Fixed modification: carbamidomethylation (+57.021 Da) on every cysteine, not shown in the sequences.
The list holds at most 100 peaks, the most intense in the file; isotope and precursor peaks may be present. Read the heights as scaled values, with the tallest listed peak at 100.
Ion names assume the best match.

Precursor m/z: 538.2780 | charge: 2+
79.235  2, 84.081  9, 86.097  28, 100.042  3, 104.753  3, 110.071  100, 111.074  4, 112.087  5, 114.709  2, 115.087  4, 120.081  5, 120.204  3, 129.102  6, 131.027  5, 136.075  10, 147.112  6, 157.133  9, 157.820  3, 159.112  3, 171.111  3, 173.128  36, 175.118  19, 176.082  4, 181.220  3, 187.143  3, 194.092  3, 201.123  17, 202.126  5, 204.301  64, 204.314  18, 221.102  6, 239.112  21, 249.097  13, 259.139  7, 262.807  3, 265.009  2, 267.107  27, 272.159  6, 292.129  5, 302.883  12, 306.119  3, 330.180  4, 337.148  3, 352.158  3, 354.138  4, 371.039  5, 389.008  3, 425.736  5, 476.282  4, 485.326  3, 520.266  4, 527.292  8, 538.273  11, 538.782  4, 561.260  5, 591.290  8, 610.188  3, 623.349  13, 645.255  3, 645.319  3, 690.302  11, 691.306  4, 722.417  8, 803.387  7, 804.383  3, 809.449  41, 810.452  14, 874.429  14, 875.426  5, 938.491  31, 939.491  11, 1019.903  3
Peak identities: [(175.118, "y1 +R"), (476.282, "y4 +TVT"), (623.349, "y5 +F"), (722.417, "y6 +V"), (809.449, "y7 +S"), (938.491, "y8 +Q[Deamidated]"), (267.107, "b2 +HQ[Deamidated]"), (354.138, "b3 +S"), (259.139, "y2-NH3"), (249.097, "b2-H2O"), (292.129, "b5-NH3 2+"), (239.112, "a2"), (173.128, "internal-TV-CO"), (201.123, "internal-TV"), (110.071, "Imm-H"), (112.087, "Imm-R-NH3"), (120.081, "Imm-F"), (111.074, "Imm-H isotope"), (202.126, "internal-TV isotope"), (810.452, "y7 isotope"), (939.491, "y8 isotope")]
Candidate: HQ[Deamidated]SVFTVTR (confidence 0.99)
Mods: deamidation on Q2
Molecular formula: C47H74N14O15
Calculated monoisotopic mass: 1074.5458 Da
Matched intensity: 53%
Measured neutral mass: 1074.541 Da
Order not fixed by the main ion series: T6-T8

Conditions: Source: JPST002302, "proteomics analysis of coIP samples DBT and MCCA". Biological source: Mus musculus. Sample details: treatment: anti-DBT antibody pull-down. Cleavage enzyme: trypsin. These are HCD spectra acquired on Q Exactive.